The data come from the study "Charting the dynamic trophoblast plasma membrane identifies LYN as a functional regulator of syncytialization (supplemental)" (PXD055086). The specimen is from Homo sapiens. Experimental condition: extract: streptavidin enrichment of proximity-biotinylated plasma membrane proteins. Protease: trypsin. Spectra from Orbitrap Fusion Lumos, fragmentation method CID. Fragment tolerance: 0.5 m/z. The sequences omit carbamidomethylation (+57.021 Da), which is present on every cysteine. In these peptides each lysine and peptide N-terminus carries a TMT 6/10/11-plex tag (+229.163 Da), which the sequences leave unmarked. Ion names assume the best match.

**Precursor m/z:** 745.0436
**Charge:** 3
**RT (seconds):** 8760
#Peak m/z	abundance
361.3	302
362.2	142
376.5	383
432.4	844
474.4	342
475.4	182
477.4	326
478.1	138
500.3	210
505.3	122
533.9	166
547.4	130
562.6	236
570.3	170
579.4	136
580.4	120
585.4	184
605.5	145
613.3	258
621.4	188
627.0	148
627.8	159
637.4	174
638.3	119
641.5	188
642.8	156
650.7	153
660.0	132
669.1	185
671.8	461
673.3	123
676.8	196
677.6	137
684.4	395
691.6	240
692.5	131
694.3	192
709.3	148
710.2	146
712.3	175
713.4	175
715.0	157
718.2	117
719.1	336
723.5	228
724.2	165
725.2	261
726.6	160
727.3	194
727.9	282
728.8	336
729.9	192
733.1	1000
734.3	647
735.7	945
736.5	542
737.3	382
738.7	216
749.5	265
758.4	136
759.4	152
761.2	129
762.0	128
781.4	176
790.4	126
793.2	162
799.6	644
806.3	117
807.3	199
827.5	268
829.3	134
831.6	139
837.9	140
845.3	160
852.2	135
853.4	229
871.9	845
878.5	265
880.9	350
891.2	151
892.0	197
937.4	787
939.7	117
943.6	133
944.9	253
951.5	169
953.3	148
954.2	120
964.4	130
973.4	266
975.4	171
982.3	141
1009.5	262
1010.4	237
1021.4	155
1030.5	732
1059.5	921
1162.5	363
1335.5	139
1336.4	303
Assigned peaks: 361.3: y2, 474.4: y3, 637.4: y4, 605.5: b3, 562.6: b8^2+, 627.0: b9^2+, 691.6: b10^2+, 880.9: b13^2+, 937.4: b14^2+, 953.3: y15^2+ or b6
Leading candidate: VLYSNM(+15.99)LGEENTYLWR
Assignment confidence: 0.85
Next best: CIHPCIITEENM(+15.99)NK - 0.10
The fragments do not clearly separate these candidates.
PTMs: oxidation on M6 | Elemental formula: C98[13C]4H154N23[15N]O30S | Theoretical neutral mass: 2232.1088 Da | Precursor mass error: +0.1 ppm | Explained intensity: 11% | Bond coverage: 7 of 15 | Precursor neutral mass: 2232.109 Da